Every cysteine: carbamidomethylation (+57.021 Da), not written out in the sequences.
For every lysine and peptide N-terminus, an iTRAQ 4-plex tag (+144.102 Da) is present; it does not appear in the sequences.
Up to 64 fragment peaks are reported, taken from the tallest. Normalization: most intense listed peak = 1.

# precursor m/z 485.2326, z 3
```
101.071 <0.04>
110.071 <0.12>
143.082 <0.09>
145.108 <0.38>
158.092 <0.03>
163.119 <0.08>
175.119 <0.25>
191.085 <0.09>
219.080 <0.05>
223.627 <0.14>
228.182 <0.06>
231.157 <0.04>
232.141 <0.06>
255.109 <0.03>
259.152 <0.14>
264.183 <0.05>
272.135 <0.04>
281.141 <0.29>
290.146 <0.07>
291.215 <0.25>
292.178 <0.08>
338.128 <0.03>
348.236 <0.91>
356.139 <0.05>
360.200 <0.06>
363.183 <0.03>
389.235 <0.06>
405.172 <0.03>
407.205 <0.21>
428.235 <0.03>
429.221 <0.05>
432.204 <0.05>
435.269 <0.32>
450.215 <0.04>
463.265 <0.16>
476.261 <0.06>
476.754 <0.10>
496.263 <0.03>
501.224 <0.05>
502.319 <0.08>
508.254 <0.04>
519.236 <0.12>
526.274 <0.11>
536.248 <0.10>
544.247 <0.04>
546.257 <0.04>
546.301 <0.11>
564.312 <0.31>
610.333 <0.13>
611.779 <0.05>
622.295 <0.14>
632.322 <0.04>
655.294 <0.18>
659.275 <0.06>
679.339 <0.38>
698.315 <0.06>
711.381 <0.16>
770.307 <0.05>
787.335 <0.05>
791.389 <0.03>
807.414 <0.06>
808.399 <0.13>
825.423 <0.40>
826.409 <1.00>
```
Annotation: 175.119 = y1, 290.146 = y2, 223.627 = y3^2, 281.141 = y4^2, 546.257 = y9^2, 611.779 = y10^2, 232.141 = b1, 363.183 = b2, 450.215 = b3, 158.092 = y1-NH3, 272.135 = y2-H2O, 428.235 = y3-H2O, 429.221 = y3-NH3, 544.247 = y4-NH3, 659.275 = y5-NH3, 787.335 = y6-NH3, 432.204 = b3-H2O, 519.236 = b4-H2O, 632.322 = b5-H2O, 101.071 = immonium Q, 145.108 = intact tag
Putative peptide: SMSSLQDDRDR
Confidence: 0.99
Formula: C53[13C]3H96N19[15N]O23S; Precursor error: +0.7 ppm; Share of listed intensity explained: 22%; From protein: Golgb1 protein (Golgb1, B2RWW2); Taxon: Mus musculus; Precursor neutral mass: 1452.676 Da

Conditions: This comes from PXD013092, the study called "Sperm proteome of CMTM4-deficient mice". Biological source: Mus musculus. Recorded for this sample: material: sperm; itraq mix: Cmtm4 knockout and wild type. Proteolysis was carried out with trypsin. Analysis was carried out on Q Exactive.